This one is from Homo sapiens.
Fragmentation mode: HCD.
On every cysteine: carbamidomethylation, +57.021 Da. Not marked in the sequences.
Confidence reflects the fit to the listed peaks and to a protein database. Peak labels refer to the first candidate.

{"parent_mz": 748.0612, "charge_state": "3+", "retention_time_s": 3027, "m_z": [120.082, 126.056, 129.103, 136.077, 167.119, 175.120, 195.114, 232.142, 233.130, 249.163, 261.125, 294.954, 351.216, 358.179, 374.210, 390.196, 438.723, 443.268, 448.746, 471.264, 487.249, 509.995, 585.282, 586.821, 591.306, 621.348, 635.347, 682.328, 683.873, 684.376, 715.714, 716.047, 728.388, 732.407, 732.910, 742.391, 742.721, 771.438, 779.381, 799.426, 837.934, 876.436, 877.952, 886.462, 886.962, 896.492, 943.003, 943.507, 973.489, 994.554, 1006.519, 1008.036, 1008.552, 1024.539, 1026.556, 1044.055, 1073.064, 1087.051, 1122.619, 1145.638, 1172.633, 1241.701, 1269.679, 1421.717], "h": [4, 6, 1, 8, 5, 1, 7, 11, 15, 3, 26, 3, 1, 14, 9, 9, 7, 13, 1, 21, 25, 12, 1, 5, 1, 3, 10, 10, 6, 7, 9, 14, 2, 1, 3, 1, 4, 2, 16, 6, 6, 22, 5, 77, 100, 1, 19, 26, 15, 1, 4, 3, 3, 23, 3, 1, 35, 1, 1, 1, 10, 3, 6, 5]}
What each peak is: y1 at 175.120; y2 at 232.142; y5 at 585.282; y6 at 682.328; y7 at 779.381; y7²⁺ at 390.196; y8 at 876.436; y8²⁺ at 438.723; y9 at 973.489; y9²⁺ at 487.249; y13 at 1421.717; y15²⁺ at 837.934; y16²⁺ at 886.462; y17²⁺ at 943.003; y18²⁺ at 1024.539; y19²⁺ at 1073.064; y19³⁺ at 715.714; b2 at 195.114; b3 at 358.179; b4 at 471.264; b10 at 1122.619; b11 at 1269.679; b11²⁺ at 635.347; b12²⁺ at 683.873; b13²⁺ at 732.407; y16-NH3²⁺ at 877.952; a2 at 167.119; a4 at 443.268; precursor-NH3³⁺ at 742.391; int. PY-CO at 233.130; int. PY at 261.125; int. PPR at 351.216; int. PYL at 374.210; F immonium at 120.082; Y immonium at 136.077; b12²⁺+i at 684.376; y19³⁺+i at 716.047; precursor-NH3³⁺+i at 742.721; y16²⁺+i at 886.962; y17²⁺+i at 943.507
Best candidate: PPYLPPRPGFFPPPPHSEGR (high)
PTMs: none
Theoretical neutral mass: 2241.1483 Da
Cleavages seen: 14 of 19
Protein: Melanoma inhibitory activity protein 2 (MIA2, Q96PC5)
Location: 1368-1387
Taxon: Homo sapiens
Residues the ladder does not order: P6-R7, P8-F10, H16-E18